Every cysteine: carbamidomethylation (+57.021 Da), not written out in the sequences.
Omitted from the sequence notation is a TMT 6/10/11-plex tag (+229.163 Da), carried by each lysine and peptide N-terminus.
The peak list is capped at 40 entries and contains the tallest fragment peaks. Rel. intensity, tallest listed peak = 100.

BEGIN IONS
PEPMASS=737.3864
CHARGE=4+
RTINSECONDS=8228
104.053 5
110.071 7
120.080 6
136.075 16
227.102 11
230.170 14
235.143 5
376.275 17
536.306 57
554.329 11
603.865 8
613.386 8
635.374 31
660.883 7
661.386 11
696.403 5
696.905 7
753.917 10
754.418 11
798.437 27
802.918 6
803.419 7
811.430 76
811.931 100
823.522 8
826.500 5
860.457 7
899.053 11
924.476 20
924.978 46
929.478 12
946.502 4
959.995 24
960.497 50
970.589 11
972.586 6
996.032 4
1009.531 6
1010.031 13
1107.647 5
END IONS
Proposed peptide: VVNAPIFHVNADDPEAVMYVCK (very high, 99%)
Modifications: only the fixed ones | Molecular formula: C127[13C]8H210N30[15N]2O37S2 | Explained intensity: 86% | Bond coverage: 16 of 21 | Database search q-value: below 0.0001 | Precursor neutral mass: 2945.516 Da | Order not fixed by the main ion series: V1-A4, P5-I6, P14-E15
Ions assigned:
| m/z | ion |
|---|---|
| 104.053 | immonium M |
| 110.071 | immonium H |
| 120.080 | immonium F |
| 136.075 | immonium Y |
| 227.102 | internal-PE |
| 230.170 | cleaved tag |
| 376.275 | y1 |
| 536.306 | y2 |
| 554.329 | b8++ |
| 603.865 | b9++ |
| 613.386 | b4 |
| 635.374 | y3 |
| 660.883 | b10++ |
| 696.403 | b11++ |
| 696.905 | b11++ isotope |
| 753.917 | b12++ |
| 754.418 | b12++ isotope |
| 798.437 | y4 |
| 802.918 | b13-NH3++ |
| 803.419 | b13-NH3++ isotope |
| 811.430 | b13++ |
| 811.931 | b13++ isotope |
| 823.522 | b6 |
| 924.476 | b15++ |
| 929.478 | y5 |
| 959.995 | b16++ |
| 960.497 | b16++ isotope |
| 970.589 | b7 |
| 1009.531 | b17++ |
| 1010.031 | b17++ isotope |
| 1107.647 | b8 |

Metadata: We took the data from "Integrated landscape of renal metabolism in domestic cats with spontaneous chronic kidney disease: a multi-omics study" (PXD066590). Biological source: Felis catus. Recorded for this sample: material: kidney medulla. Enzyme: trypsin. The mass spectrometer was Orbitrap Fusion Lumos.